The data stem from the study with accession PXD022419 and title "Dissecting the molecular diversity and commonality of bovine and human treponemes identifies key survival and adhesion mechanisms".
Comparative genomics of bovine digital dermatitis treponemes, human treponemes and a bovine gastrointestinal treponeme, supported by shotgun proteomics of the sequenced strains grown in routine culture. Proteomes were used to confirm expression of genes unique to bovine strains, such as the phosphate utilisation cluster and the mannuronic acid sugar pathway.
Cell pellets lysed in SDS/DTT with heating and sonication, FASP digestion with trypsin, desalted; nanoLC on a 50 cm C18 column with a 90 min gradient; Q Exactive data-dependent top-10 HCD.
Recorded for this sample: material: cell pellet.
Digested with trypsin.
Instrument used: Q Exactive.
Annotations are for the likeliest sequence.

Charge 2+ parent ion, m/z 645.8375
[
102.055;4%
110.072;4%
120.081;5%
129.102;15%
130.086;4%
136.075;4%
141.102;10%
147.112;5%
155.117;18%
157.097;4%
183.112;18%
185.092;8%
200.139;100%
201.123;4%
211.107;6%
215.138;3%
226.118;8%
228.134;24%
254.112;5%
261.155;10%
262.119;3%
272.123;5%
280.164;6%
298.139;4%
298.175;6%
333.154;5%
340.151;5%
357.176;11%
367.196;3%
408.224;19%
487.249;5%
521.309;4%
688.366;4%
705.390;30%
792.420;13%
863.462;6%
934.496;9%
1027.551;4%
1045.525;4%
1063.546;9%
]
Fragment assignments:
- E immonium, 102.055
- F immonium, 120.081
- y1-H2O, 129.102
- y1-NH3, 130.086
- y1, 147.112
- internal-SP-CO, 157.097
- internal-SI-H2O, 183.112
- internal-SP, 185.092
- a2, 200.139
- internal-SI, 201.123
- b2-NH3, 211.107
- b2, 228.134
- internal-EAA-H2O, 254.112
- y2, 261.155
- internal-FN, 262.119
- internal-EAA, 272.123
- internal-PSI-H2O, 280.164
- internal-PSI, 298.175
- b3-NH3, 340.151
- b3, 357.176
- y3, 408.224
- y4, 521.309
- y6-NH3, 688.366
- y6, 705.390
- y7, 792.420
- y8, 863.462
- y9, 934.496
- y10-H2O, 1045.525
- y10, 1063.546
Top hit: NIEAASPSIFNK - confident
Modifications: none; Formula: C57H91N15O19; Calculated monoisotopic mass: 1289.6616 Da; Explained intensity: 84%; Bond coverage: 9 of 11